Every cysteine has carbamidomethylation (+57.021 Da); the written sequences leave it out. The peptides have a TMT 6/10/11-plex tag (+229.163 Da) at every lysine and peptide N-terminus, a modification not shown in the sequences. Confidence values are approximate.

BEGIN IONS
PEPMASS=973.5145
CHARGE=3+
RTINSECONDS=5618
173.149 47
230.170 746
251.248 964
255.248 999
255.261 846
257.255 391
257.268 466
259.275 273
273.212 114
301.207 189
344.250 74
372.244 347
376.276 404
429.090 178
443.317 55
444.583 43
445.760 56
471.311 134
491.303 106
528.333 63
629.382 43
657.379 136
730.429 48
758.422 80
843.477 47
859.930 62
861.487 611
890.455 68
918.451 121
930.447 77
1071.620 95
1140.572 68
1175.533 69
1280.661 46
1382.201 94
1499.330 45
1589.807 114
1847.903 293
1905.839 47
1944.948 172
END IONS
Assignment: AAVGETCPCGKEEPIPSSVDK [99%]
Modified residues: only the fixed ones | Monoisotopic mass: 2917.5134 Da | Backbone bonds with an ion: 15 of 20 | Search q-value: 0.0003 | Observed mass: 2917.522 Da
Fragment assignments:
376.276	y1 +K
491.303	y2 +D
861.487	y6
1071.620	y8 +PI
301.207	b1 +A
372.244	b2 +A
471.311	b3 +V
528.333	b4 +G
657.379	b5 +E
758.422	b6 +T
918.451	b7 +C
1175.533	b9 +PC
1589.807	b11 +GK
859.930	b12^2 +E
1847.903	b13 +E
1944.948	b14 +P
843.477	y6-H2O
273.212	a1
344.250	a2
443.317	a3
629.382	a5
730.429	a6
890.455	a7
930.447	internal PCGKEE
230.170	cleaved tag

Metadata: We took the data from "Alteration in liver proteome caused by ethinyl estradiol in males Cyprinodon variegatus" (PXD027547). The analysed material came from Cyprinodon variegatus. Recorded for this sample: run type: fraction series; material: liver; sex: male; TMT mix: 5 ethinyl estradiol 100 ng/L pools and 5 solvent control (DMSO) pools; time: 7 days exposure. Peptides were generated by digestion with trypsin. The instrument used was LTQ Orbitrap Elite.